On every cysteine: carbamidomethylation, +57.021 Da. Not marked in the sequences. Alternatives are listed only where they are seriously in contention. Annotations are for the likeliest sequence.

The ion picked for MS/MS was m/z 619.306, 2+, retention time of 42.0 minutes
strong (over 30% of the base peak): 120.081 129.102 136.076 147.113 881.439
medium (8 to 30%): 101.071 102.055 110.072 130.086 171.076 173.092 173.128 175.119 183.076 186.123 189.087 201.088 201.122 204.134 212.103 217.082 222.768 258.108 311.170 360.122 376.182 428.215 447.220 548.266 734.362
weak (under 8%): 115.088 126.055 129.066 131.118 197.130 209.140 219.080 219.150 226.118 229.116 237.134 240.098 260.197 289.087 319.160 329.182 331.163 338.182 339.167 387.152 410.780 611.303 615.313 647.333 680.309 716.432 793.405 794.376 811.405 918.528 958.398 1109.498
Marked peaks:
101.07 internal-AG-CO
102.06 a1
120.08 imm. F
129.07 internal-AG
129.10 y1-H2O
130.09 y1-NH3
147.11 y1
173.09 a2
173.13 internal-VT-CO
183.08 b2-H2O
186.12 y2-H2O
201.09 b2
201.12 internal-VT
204.13 y2
240.10 b3-H2O
258.11 b3
319.16 y3
329.18 internal-VTAG
339.17 b4-H2O
376.18 y4
447.22 y5
548.27 y6
647.33 y7
734.36 y8
881.44 y9
Sequences that fit: {"EAGVFSVTAGDGK": "confident"}
Modified residues: none; Molecular formula: C53H84N14O20; Calculated monoisotopic mass: 1236.5986 Da; Share of listed intensity explained: 58%; From protein: Dihydropyrimidinase (DPYS, Q14117); Residues: 449-461; Measured neutral mass: 1236.597 Da

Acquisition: Taxon: Homo sapiens. The spectra were recorded with HCD fragmentation.